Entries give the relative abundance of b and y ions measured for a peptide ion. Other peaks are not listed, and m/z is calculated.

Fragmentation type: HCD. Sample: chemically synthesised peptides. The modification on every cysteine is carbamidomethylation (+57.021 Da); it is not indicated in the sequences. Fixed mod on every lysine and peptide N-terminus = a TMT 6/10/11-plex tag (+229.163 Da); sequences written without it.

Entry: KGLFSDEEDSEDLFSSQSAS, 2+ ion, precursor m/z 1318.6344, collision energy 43
• 106.050 → 2.4 <y_1>
• 177.087 → 2.4 <y_2>
• 587.428 → 36.5 <b_1>
• 644.450 → 18.8 <b_2>
• 757.534 → 21.2 <b_3>
• 783.906 → 20.0 <b_10²⁺>
• 848.428 → 16.5 <b_11²⁺>
• 904.602 → 14.1 <b_4>
• 905.941 → 100.0 <b_12²⁺>
• 962.483 → 4.7 <b_13²⁺>
• 991.634 → 4.7 <b_5>
• 1106.661 → 24.7 <b_6>
• 1235.704 → 4.7 <b_7>
• 1364.746 → 3.5 <b_8>
• 1479.773 → 7.1 <b_9>

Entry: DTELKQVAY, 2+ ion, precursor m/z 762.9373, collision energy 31
• 182.081 → 1.0 <y_1>
• 253.118 → 1.0 <y_2>
• 345.197 → 15.0 <b_1>
• 446.245 → 5.0 <b_2>
• 523.318 → 24.0 <b_5²⁺>
• 575.287 → 17.0 <b_3>
• 587.348 → 78.0 <b_6²⁺>
• 636.882 → 100.0 <b_7²⁺>
• 672.400 → 93.0 <b_8²⁺>
• 688.371 → 9.0 <b_4>
• 837.503 → 10.0 <y_5>
• 950.587 → 11.0 <y_6>
• 1045.629 → 3.0 <b_5>
• 1079.630 → 4.0 <y_7>
• 1173.688 → 2.0 <b_6>
• 1180.677 → 13.0 <y_8>

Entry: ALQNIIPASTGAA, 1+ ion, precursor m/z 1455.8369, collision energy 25
• 414.291 → 2.0 <b_2>
• 542.350 → 4.0 <b_3>
• 574.283 → 9.0 <y_7>
• 656.393 → 6.0 <b_4>
• 687.367 → 3.0 <y_8>
• 769.477 → 27.0 <b_5>
• 882.561 → 100.0 <b_6>
• 1050.651 → 7.0 <b_8>
• 1137.683 → 5.0 <b_9>
• 1238.731 → 4.0 <b_10>
• 1295.752 → 2.0 <b_11>
• 1366.789 → 6.0 <b_12>